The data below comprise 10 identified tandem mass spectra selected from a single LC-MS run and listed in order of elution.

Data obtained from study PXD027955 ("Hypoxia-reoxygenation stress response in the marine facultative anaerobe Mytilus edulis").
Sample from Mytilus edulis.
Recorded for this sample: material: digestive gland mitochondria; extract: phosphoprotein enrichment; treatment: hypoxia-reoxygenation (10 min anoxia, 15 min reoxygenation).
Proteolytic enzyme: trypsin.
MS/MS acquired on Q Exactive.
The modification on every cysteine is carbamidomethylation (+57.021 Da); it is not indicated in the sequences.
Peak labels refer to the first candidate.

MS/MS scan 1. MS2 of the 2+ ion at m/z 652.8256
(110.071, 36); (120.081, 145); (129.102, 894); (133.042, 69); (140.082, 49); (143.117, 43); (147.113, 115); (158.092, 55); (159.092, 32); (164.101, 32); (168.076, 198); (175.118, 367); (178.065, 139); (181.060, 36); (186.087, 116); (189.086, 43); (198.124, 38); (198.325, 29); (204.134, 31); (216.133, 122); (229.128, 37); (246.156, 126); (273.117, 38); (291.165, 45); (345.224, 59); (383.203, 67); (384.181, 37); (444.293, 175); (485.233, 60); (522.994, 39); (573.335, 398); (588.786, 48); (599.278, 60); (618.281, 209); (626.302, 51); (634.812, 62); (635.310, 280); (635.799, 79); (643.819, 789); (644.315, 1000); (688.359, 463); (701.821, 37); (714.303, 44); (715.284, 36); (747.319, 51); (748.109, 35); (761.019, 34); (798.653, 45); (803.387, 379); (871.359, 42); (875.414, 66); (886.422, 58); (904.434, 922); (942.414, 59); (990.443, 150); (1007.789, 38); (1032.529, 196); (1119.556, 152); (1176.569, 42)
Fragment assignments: 175.118 is y1 +R | 246.156 is y2 +A | 345.224 is y3 +V | 444.293 is y4 +V | 573.335 is y5 +E | 688.359 is y6 +D | 803.387 is y7 +D | 904.434 is y8 +T | 1032.529 is y9 +K | 1119.556 is y10 +S | 1176.569 is y11 +G | 588.786 is y11 2+ | 186.087 is b2 +QG | 273.117 is b3 +S | 229.128 is y2-NH3 | 886.422 is y8-H2O | 168.076 is b2-H2O | 383.203 is b4-H2O | 384.181 is b4-NH3 | 485.233 is b5-NH3 | 599.278 is b6-H2O | 714.303 is b7-H2O | 715.284 is b7-NH3 | 942.414 is b9-H2O | 158.092 is a2 | 643.819 is precursor-H2O 2+ | 644.315 is precursor-NH3 2+ | 198.124 is int(SK-H2O) | 216.133 is int(SK)
Sequence: QGSKTDDEVVAR
Probability correct: 99%

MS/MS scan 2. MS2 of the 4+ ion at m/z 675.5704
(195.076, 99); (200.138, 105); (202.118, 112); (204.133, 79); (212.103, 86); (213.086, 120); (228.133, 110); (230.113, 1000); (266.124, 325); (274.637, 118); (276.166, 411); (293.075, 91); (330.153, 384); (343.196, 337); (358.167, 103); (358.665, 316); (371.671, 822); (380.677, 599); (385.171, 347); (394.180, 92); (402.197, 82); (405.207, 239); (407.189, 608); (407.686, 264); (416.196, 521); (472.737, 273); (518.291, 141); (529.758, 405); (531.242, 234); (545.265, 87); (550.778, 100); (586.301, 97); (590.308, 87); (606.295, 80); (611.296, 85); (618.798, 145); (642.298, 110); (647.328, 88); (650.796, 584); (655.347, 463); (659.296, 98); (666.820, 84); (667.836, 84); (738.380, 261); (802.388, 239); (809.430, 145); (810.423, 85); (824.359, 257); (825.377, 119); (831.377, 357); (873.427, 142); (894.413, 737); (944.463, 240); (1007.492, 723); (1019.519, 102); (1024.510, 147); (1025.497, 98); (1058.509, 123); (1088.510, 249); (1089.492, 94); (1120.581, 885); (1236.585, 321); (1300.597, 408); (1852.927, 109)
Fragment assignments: 276.166 is y2 +TR | 405.207 is y3 +E | 518.291 is y4 +L | 655.347 is y5 +H | 802.388 is y6 +M(ox) | 873.427 is y7 +A | 1088.510 is y9 +SQ | 1300.597 is y11 +PD | 650.796 is y11 2+ | 266.124 is b2 +HQ | 531.242 is b4 +HQ | 659.296 is b5 +Q | 330.153 is b5 2+ | 380.677 is b6 2+ +T | 831.377 is b7 +A | 416.196 is b7 2+ | 944.463 is b8 +I | 472.737 is b8 2+ | 1058.509 is b9 +N | 529.758 is b9 2+ | 586.301 is b10 2+ +L | 1024.510 is y9-CH4SO | 1236.585 is y11-CH4SO | 618.798 is y11-CH4SO 2+ | 385.171 is b3-H2O | 371.671 is b6-H2O 2+ | 407.189 is b7-H2O 2+ | 407.686 is b7-NH3 2+ | 200.138 is int(IN-CO) | 202.118 is int(QT-CO) | 212.103 is int(NP) | 213.086 is int(PD) | 228.133 is int(IN) | 230.113 is int(QT) | 394.180 is int(QHQ)
Sequence: HQHQQTAINLNNPDSQAM(ox)HLETR
Probability correct: 99%

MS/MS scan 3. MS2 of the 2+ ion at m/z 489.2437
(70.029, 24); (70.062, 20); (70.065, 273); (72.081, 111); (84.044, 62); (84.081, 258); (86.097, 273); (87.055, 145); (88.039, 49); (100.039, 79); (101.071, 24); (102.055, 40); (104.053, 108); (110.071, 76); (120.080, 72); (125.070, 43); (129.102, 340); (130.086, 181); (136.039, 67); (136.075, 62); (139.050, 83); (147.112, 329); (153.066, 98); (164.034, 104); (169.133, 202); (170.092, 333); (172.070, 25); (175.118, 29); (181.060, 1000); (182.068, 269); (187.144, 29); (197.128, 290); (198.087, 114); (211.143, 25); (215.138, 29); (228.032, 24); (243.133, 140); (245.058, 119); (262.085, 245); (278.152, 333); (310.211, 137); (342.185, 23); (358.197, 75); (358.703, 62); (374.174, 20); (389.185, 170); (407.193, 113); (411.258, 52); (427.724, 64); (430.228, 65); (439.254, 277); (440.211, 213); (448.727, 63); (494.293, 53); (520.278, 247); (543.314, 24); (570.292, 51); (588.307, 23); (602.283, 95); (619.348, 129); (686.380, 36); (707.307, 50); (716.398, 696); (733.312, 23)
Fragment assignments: 147.112 is y1 +K | 278.152 is y2 +M | 407.193 is y3 +E | 520.278 is y4 +L | 619.348 is y5 +V | 716.398 is y6 +P | 358.703 is y6 2+ | 262.085 is b2 +NM(ox) | 129.102 is y1-H2O | 130.086 is y1-NH3 | 389.185 is y3-H2O | 198.087 is b2-CH4SO | 245.058 is b2-NH3 | 87.055 is a1 | 310.211 is int(PVL) | 374.174 is int(LEM) | 439.254 is int(PVLE) | 570.292 is int(PVLEM) | 70.065 is immonium P | 72.081 is immonium V | 84.044 is immonium E-H2O | 84.081 is immonium K-NH3 | 86.097 is immonium L/I | 102.055 is immonium E | 104.053 is immonium M
Sequence: NM(ox)PVLEMK
Probability correct: 99%

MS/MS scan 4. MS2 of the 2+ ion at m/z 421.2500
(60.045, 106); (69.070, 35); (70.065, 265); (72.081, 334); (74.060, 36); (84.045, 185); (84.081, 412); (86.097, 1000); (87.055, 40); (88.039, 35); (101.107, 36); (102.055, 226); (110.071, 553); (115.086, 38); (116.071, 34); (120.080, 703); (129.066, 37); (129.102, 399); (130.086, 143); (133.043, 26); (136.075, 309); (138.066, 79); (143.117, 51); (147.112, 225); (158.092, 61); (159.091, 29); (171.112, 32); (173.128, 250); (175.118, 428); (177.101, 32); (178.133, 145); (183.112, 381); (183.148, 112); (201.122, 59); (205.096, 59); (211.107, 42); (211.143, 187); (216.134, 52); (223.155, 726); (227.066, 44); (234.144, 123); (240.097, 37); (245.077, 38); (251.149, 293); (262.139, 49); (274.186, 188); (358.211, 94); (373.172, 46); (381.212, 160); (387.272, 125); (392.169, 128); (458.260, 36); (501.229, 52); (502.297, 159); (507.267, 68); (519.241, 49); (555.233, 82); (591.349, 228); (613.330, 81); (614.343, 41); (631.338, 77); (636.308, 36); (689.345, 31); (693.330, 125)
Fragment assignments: 147.112 is y1 +K | 234.144 is y2 +S | 381.212 is y3 +F | 591.349 is y5 +PL | 251.149 is b2 +HI | 129.102 is y1-H2O | 130.086 is y1-NH3 | 216.134 is y2-H2O | 223.155 is a2 | 183.148 is int(IP-CO) | 211.143 is int(IP) | 358.211 is int(PLF) | 60.045 is immonium S | 70.065 is immonium P | 84.081 is immonium K-NH3 | 86.097 is immonium L/I | 101.107 is immonium K | 110.071 is immonium H | 120.080 is immonium F
Sequence: HIPLFSK
Probability correct: 95%

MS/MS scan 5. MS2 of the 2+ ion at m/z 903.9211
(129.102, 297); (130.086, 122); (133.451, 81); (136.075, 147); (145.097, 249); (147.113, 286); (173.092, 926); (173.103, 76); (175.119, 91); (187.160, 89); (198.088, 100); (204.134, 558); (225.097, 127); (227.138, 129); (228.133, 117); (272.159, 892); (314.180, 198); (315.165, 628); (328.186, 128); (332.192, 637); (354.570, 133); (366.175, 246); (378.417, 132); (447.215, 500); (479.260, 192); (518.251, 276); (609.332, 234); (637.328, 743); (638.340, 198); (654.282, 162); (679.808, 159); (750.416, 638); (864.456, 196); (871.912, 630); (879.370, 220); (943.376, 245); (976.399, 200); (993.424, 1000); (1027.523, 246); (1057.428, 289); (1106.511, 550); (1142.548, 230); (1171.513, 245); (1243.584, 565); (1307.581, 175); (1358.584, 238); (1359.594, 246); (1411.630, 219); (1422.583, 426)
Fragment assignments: 147.113 is y1 +K | 204.134 is y2 +G | 332.192 is y3 +Q | 447.215 is y4 +D | 518.251 is y5 +A | 943.376 is y8 +YDM(ox) | 1057.428 is y9 +N | 1307.581 is y11 +HL | 654.282 is y11 2+ | 1422.583 is y12 +D | 173.092 is b2 +TA | 272.159 is b3 +V | 637.328 is b6 +IDH | 750.416 is b7 +L | 864.456 is b8 +N | 1027.523 is b9 +Y | 1142.548 is b10 +D | 129.102 is y1-H2O | 130.086 is y1-NH3 | 314.180 is y3-H2O | 315.165 is y3-NH3 | 993.424 is y9-CH4SO | 1106.511 is y10-CH4SO | 145.097 is a2 | 609.332 is a6 | 871.912 is precursor-CH4SO 2+ | 228.133 is int(LN) | 328.186 is int(VID) | 366.175 is int(IDH) | 479.260 is int(IDHL) | 136.075 is immonium Y
Sequence: TAVIDHLNYDM(ox)ADQGK
Probability correct: 99%

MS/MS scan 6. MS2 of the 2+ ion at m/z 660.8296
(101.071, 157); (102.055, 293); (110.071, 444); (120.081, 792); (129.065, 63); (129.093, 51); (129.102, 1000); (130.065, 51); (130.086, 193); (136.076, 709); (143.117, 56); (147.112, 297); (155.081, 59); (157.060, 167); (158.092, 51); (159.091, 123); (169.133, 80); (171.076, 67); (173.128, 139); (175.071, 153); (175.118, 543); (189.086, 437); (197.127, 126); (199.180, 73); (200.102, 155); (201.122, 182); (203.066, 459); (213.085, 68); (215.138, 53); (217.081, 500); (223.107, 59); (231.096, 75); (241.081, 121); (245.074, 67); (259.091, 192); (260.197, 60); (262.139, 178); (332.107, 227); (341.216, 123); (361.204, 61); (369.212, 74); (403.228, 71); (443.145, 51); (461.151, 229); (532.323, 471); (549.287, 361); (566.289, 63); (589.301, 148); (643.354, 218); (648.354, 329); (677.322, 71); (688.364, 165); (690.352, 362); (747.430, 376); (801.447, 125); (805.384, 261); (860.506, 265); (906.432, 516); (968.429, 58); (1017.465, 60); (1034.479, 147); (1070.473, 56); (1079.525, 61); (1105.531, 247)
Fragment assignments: 147.112 is y1 +K | 262.139 is y2 +D | 361.204 is y3 +V | 549.287 is y5 +ST | 648.354 is y6 +V | 747.430 is y7 +V | 860.506 is y8 +I | 203.066 is b2 +SD | 332.107 is b3 +E | 461.151 is b4 +E | 129.102 is y1-H2O | 130.086 is y1-NH3 | 175.071 is a2 | 102.055 is immonium E
Sequence: SDEEIVVSTVDK
Probability correct: 99%

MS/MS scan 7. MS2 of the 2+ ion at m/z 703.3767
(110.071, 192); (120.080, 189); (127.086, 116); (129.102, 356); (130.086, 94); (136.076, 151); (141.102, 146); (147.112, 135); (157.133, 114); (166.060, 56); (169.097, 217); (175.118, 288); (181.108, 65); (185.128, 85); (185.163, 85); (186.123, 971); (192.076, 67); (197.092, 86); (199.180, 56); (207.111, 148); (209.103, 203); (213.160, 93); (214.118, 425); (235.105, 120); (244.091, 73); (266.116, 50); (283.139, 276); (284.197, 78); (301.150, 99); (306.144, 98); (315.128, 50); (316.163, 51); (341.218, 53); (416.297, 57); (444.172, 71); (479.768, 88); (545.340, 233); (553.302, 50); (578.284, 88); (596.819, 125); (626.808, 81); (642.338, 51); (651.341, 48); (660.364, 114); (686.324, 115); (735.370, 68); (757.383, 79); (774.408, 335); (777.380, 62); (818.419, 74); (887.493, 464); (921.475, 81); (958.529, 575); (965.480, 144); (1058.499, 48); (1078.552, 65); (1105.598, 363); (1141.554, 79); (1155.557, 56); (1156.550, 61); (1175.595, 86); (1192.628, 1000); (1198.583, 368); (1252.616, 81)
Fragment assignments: 175.118 is y1 +R | 416.297 is y3 +IK | 545.340 is y4 +E | 660.364 is y5 +D | 774.408 is y6 +N | 887.493 is y7 +L | 958.529 is y8 +A | 479.768 is y8 2+ | 1105.598 is y9 +F | 553.302 is y9 2+ | 1192.628 is y10 +S | 596.819 is y10 2+ | 214.118 is b2 +NV | 301.150 is b3 +S | 757.383 is y6-NH3 | 1175.595 is y10-NH3 | 197.092 is b2-NH3 | 283.139 is b3-H2O | 186.123 is a2 | 157.133 is int(AL-CO) | 185.128 is int(AL) | 207.111 is int(SF-CO) | 235.105 is int(SF) | 306.144 is int(SFA) | 120.080 is immonium F
Sequence: NVSFALNDEIKR
Probability correct: 99%

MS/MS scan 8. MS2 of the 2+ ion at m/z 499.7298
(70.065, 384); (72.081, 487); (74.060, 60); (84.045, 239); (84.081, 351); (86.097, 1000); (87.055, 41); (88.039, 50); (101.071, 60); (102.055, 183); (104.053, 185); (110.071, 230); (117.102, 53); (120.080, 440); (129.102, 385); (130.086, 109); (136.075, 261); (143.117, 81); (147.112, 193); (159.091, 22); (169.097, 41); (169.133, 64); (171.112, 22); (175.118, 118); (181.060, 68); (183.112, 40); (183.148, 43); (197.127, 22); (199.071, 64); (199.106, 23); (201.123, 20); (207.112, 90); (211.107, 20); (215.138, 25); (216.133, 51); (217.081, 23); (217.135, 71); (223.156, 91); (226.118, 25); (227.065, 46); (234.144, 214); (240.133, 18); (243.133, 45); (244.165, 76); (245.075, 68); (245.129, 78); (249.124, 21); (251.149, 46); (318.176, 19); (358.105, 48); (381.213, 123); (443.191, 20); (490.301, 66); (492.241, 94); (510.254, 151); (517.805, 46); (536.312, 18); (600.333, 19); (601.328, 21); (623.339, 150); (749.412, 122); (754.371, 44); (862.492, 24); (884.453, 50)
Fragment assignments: 147.112 is y1 +K | 234.144 is y2 +S | 381.213 is y3 +F | 510.254 is y4 +E | 623.339 is y5 +L | 754.371 is y6 +M | 245.075 is b2 +ED | 129.102 is y1-H2O | 130.086 is y1-NH3 | 216.133 is y2-H2O | 492.241 is y4-H2O | 227.065 is b2-H2O | 358.105 is b3-H2O | 102.055 is a1 | 217.081 is a2 | 215.138 is int(LE-CO) | 217.135 is int(ML-CO) | 243.133 is int(LE) | 245.129 is int(ML) | 84.045 is immonium E-H2O | 84.081 is immonium K-NH3 | 86.097 is immonium L/I | 88.039 is immonium D | 104.053 is immonium M | 120.080 is immonium F
Sequence: EDMLEFSK
Probability correct: 99%

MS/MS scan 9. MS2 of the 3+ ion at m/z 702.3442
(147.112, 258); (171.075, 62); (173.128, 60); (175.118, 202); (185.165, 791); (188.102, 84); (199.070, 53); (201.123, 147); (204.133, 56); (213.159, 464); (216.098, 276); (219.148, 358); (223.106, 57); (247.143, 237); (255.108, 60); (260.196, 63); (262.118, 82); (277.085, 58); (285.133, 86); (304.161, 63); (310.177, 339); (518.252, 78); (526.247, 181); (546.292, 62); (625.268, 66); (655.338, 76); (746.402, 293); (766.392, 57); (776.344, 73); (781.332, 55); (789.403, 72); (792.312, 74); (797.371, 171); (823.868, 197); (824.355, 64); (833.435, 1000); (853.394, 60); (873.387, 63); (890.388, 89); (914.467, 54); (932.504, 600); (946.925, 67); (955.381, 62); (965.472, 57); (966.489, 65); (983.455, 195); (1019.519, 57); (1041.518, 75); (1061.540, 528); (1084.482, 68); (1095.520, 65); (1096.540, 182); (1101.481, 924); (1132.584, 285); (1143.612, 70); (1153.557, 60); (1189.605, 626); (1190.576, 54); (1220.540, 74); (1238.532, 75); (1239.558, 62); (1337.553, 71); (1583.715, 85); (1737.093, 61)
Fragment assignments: 147.112 is y1 +K | 310.177 is y2 +Y | 526.247 is y4 +TD | 776.344 is y6 +SY | 890.388 is y7 +N | 1101.481 is y9 +PN | 1238.532 is y10 +H | 823.868 is y13 2+ +FNF | 873.387 is y14 2+ +V | 946.925 is y15 2+ +F | 213.159 is b2 +LV | 1220.540 is y10-H2O | 185.165 is a2
Sequence: LVFVFNFHPNNSYTDYK
Probability correct: 99%

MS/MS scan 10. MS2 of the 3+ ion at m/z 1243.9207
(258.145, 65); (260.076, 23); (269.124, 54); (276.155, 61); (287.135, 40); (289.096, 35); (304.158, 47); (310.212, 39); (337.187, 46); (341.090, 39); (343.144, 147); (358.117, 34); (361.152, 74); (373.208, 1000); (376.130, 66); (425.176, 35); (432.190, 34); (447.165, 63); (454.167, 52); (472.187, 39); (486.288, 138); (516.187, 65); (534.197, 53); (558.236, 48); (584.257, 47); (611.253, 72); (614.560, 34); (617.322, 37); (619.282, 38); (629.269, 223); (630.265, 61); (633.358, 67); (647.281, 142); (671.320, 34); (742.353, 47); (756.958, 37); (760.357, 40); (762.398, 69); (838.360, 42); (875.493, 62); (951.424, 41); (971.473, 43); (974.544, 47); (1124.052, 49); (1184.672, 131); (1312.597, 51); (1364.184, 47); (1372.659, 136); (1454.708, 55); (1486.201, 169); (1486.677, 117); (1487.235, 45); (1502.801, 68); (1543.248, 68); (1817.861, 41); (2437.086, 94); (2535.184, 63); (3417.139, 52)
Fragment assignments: 276.155 is y2 +EK | 373.208 is y3 +P | 486.288 is y4 +I | 633.358 is y5 +F | 762.398 is y6 +E | 875.493 is y7 +I | 974.544 is y8 +V | 1184.672 is y10 +PI | 287.135 is b3 +ASQ | 447.165 is b4 +C | 534.197 is b5 +S | 647.281 is b6 +I | 760.357 is b7 +I | 258.145 is y2-H2O | 269.124 is b3-H2O | 516.187 is b5-H2O | 629.269 is b6-H2O | 630.265 is b6-NH3 | 742.353 is b7-H2O | 619.282 is a6 | 289.096 is int(QC) | 310.212 is int(PIV) | 343.144 is int(CSI-H2O) | 358.117 is int(SQC-H2O) | 361.152 is int(CSI) | 376.130 is int(SQC)
Sequence: ASQCSIIYGQCSEICGVNHSFM(ox)PIVIEFIPEK
Probability correct: 90%